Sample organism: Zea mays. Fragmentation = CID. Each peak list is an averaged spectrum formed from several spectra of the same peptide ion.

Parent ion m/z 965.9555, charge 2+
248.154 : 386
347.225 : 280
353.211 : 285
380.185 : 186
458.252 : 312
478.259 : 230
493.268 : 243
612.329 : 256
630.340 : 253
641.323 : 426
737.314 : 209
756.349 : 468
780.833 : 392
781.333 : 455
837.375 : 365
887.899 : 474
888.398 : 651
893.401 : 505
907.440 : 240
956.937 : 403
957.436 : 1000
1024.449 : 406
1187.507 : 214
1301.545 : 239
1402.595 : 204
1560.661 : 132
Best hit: GVTLSATNYMHDYMVTK [99%]
Modifications: none
Elemental formula: C84H131N21O27S2
Share of listed intensity explained: 95%
Stretches of unproven order: G1-V2, T16-K17
Fragment ions: 248.15 -> y2 | 347.23 -> y3 | 478.26 -> y4 | 641.32 -> y5 | 756.35 -> y6 | 893.40 -> y7 | 1024.45 -> y8 | 1187.51 -> y9 | 1301.55 -> y10 | 1402.60 -> y11 | 737.31 -> y12++ | 1560.66 -> y13 | 780.83 -> y13++ | 837.38 -> y14++ | 887.90 -> y15++ | 458.25 -> b5 | 630.34 -> b7 | 907.44 -> b9 | 353.21 -> b4-H2O | 612.33 -> b7-H2O | 956.94 -> prec-H2O++ | 957.44 -> prec-NH3++ | 781.33 -> y13++ isotope | 888.40 -> y15++ isotope